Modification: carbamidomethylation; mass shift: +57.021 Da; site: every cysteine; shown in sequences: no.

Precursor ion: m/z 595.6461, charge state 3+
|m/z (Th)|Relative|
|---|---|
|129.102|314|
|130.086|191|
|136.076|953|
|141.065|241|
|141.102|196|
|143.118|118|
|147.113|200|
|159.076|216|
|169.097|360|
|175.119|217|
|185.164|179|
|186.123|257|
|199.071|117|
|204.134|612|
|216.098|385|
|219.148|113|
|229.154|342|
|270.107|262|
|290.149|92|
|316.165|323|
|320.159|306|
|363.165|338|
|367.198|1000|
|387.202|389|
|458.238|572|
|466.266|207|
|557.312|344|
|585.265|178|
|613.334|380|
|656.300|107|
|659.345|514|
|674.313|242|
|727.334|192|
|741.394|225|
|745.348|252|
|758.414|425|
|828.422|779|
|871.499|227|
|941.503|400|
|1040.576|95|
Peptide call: ASEPAFAAVLSQFVYGK
Confidence in the match: very high
Molecular formula: C84H125N19O24
Theoretical neutral mass: 1783.9145 Da
Error: +1.1 ppm
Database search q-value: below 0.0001
Protein match: Phosphoenolpyruvate/phosphate translocator (Tpt1, Q84XB7)
Protein positions: 182-198
Neutral mass: 1783.916 Da
Stretches of unproven order: A1-S2, E3-A7
Ions assigned:
mz,ion
147.113,y1 +K
204.134,y2 +G
367.198,y3 +Y
466.266,y4 +V
613.334,y5 +F
741.394,y6 +Q
828.422,y7 +S
941.503,y8 +L
1040.576,y9 +V
159.076,b2 +AS
674.313,b7
745.348,b8 +A
129.102,y1-H2O
130.086,y1-NH3
186.123,y2-H2O
141.065,b2-H2O
270.107,b3-H2O
585.265,b6-H2O
656.300,b7-H2O
727.334,b8-H2O
141.102,int PA-CO
169.097,int PA
216.098,int SQ
290.149,int AFA
316.165,int PAF
320.159,int VYG
363.165,int SQF
387.202,int PAFA
458.238,int PAFAA
136.076,imm. Y

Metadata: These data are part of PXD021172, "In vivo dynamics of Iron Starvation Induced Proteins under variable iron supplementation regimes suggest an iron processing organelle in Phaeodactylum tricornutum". Sample: Phaeodactylum tricornutum. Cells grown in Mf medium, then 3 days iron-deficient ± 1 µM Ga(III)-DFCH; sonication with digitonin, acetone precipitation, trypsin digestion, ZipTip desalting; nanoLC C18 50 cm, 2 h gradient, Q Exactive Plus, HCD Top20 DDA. The sample: material: cells. Digestion protease: trypsin. Measured on Q Exactive Plus.